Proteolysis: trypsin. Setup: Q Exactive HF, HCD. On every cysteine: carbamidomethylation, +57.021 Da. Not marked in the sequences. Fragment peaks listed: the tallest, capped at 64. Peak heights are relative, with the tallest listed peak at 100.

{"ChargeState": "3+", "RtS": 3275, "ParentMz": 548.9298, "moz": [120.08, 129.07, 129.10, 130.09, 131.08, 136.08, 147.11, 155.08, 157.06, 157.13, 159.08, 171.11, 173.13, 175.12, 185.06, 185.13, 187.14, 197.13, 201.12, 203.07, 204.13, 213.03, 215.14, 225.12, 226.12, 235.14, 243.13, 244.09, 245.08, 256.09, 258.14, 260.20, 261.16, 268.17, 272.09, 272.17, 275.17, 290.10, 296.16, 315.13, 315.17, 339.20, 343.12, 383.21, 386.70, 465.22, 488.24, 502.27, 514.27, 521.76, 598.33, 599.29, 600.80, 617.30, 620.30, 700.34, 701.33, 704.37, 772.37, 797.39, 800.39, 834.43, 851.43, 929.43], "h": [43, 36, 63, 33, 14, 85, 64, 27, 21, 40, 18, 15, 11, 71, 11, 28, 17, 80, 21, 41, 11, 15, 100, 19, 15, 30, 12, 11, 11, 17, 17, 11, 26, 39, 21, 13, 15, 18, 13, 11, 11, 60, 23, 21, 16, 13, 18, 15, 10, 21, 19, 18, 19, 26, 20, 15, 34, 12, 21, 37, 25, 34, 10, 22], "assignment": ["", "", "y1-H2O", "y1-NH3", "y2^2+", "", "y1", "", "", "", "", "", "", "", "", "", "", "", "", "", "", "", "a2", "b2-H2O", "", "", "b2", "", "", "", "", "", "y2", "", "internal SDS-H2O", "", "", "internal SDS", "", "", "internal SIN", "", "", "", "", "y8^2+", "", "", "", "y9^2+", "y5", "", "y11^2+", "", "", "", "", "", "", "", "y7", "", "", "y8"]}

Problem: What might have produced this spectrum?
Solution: EISDSALESDHSINK (0.99)

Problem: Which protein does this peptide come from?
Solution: Probable UDP-N-acetylglucosamine pyrophosphorylase (C36A4.4, Q18493, Caenorhabditis elegans), residues 466 to 480.

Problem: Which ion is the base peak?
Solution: m/z 215.14 represents a2, namely the first 2 residues (EI), charge 1+, minus CO.

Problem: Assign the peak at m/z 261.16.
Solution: m/z 261.16 is y2: the last 2 residues (NK), charge 1+.

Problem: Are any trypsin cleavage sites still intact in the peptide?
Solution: None.